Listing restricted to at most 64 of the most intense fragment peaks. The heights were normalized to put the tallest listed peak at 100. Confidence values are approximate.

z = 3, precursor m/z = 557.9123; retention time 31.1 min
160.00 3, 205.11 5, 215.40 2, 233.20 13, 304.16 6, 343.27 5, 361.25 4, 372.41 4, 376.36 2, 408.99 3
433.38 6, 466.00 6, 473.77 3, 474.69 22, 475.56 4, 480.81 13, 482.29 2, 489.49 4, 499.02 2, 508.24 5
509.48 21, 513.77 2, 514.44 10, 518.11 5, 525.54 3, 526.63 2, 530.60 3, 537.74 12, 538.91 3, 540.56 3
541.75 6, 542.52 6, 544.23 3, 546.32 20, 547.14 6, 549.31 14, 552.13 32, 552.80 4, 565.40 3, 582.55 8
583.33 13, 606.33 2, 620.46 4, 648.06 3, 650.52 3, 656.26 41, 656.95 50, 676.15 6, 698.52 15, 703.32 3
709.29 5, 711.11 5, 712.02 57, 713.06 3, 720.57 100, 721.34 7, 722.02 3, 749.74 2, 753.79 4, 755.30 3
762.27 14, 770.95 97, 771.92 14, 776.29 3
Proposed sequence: MTQFFGHNFEEER
Confidence: 99%
Calculated monoisotopic mass: 1670.7147 Da
Intensity explained: 50%
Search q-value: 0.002
Stretches of unproven order: G6-N8, F9-E10, E12-R13
Ions assigned: y2 (304.16); y3 (433.38); y5 (709.29); y8 2+ (509.48); y10 2+ (656.26); y11 2+ (720.57); y12 2+ (770.95); y12 3+ (514.44); b2 (233.20); b3 (361.25); b4 (508.24); a2 (205.11); y7 2+ or y11 3+ (480.81); y12-H2O 2+ or y12-NH3 2+ (762.27); precursor-H2O 3+ (552.13)

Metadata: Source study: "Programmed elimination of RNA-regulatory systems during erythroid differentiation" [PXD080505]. Organisms in this study: Homo sapiens and Mus musculus. Experimental condition: material: sorted blood reticulocytes; method: TMT multiplexed, SPS-MS3 with FAIMS; fraction: BPRP fraction 10. Protease used: trypsin. Tandem mass spectra were obtained by CID. The fragment scans are low resolution (about ±0.5 m/z).